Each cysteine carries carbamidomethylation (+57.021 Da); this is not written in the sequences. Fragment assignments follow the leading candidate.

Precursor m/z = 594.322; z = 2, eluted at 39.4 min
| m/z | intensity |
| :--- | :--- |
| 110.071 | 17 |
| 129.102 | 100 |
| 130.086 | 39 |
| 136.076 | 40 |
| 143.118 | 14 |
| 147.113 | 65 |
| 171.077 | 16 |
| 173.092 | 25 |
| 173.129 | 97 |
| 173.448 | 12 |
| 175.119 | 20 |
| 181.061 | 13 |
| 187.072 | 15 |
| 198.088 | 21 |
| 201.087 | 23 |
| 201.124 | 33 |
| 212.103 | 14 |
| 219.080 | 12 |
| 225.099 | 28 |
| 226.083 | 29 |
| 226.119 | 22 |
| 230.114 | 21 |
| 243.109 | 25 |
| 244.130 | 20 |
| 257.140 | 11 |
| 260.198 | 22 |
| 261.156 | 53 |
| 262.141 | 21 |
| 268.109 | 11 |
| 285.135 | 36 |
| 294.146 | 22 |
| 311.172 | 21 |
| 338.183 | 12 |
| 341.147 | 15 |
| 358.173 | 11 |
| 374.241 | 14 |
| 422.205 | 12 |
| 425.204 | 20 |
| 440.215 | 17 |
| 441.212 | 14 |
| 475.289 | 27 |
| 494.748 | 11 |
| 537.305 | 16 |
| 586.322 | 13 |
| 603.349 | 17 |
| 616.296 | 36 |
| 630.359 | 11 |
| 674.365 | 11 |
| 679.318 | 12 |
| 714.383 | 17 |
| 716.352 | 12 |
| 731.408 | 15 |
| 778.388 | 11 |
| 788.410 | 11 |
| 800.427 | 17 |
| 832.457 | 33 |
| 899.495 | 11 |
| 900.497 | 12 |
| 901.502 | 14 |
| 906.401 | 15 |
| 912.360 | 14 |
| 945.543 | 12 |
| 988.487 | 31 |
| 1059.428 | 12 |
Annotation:
mz,ion
147.113,y1
261.156,y2
374.241,y3
475.289,y4
603.349,y5
731.408,y6
832.457,y7
945.543,y8
243.109,b2
129.102,y1-H2O
130.086,y1-NH3
244.130,y2-NH3
586.322,y5-NH3
714.383,y6-NH3
225.099,b2-H2O
226.083,b2-NH3
338.183,b3-H2O
440.215,b4-NH3
358.173,internal-TQQ
Possible identities:
1. QNITQQTINK	99%
Explained intensity: 38%
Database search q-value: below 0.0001
Protein: Fic family protein (HMPREF0397_1493, D5RE58)
Position in protein: 380-389
Precursor neutral mass: 1186.629 Da
Stretches of unproven order: Q1-N2

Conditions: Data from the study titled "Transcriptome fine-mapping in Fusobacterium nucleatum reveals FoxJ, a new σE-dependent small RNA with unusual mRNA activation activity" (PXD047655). This sample is of Fusobacterium nucleatum subsp. nucleatum ATCC 23726 origin. The protease here was trypsin. Acquisition details: instrument Orbitrap Fusion, fragmentation HCD.